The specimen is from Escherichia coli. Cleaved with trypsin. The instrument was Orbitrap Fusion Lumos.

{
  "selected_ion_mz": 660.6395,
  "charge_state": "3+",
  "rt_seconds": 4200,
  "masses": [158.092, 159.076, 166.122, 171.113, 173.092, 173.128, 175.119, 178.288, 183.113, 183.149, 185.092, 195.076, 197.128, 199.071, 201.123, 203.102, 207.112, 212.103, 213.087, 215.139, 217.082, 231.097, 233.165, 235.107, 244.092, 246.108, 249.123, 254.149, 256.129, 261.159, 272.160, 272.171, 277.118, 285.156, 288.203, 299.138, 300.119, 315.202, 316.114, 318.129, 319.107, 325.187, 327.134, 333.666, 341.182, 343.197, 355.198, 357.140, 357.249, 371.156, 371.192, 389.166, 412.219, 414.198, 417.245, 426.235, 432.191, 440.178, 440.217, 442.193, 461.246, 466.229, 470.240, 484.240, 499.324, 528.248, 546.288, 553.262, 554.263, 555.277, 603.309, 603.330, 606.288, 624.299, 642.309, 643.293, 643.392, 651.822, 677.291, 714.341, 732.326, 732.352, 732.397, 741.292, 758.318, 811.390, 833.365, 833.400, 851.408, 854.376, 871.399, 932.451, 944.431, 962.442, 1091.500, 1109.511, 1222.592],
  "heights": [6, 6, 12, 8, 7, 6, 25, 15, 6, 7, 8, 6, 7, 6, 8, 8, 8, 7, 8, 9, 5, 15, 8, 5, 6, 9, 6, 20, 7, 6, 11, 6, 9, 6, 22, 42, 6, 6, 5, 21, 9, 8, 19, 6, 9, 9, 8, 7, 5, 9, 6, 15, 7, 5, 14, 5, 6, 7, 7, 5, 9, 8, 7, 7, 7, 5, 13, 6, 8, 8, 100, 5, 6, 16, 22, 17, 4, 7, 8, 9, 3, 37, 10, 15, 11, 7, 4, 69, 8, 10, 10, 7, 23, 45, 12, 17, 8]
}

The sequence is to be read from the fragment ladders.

The precursor ion at m/z 660.6395 carries charge 3+, so its neutral mass is 1978.897 Da.

y ions: C-terminus first, starting mass water plus a proton (19.018):
y1 175.119: +156.101 = R
y2 288.203: +113.084 = L/I
y3 417.245: +129.042 = E
y4 546.288: +129.043 = E
y5 603.309: +57.021 = G
y6 732.352: +129.043 = E
y7 833.400: +101.048 = T
y8 962.442: +129.042 = E
y9 1109.511: +147.069 = F
y10 1222.592: +113.081 = L/I
From: last y ion; to: whole peptide (MH+); difference: 757.31 = a gap of unknown composition

b series, read from the N-terminus, beginning at a proton (1.007):
b2 327.134: +326.127 = perhaps Y + Y
b3 440.217: +113.083 = L/I
b4 554.263: +114.046 = N
b6 758.318: +204.055 = a gap (could be G + M(+15.99), in either order)
b7 871.399: +113.081 = L/I

Sequence with mass gaps: [326.127]LN[204.055]LFETEGEELR. Mass does not tell L from I, so L stands for either.

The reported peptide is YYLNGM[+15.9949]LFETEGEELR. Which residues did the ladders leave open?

Gap 326.127 -> YY (326.127)
Gap 204.055 -> GM[+15.9949] (204.057)
The whole peptide comes to 1978.898 Da, against 1978.897 measured.

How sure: 0.99
Ions assigned: y1-NH3 (158.092), y1 (175.119), int ET-CO (203.102), int ET-H2O (213.087), int ET (231.097), int LF-CO (233.165), int FE-CO (249.123), int LF (261.159), int FE (277.118), int LNG (285.156), y2 (288.203), a2 (299.138), int EGE (316.114), int NGM[+15.9949] (319.107), b2 (327.134), a3 (412.219), y3 (417.245), int LNGM[+15.9949] (432.191), b3 (440.217), y4 (546.288), b4 (554.263), y5 (603.309), y15³⁺ (606.288), y6-H2O (714.341), y6 (732.352), b6-NH3 (741.292), b6 (758.318), y7 (833.400), b7-NH3 (854.376), b7 (871.399), y8-H2O (944.431), y8 (962.442), y9-H2O (1091.500), y9 (1109.511), y10 (1222.592)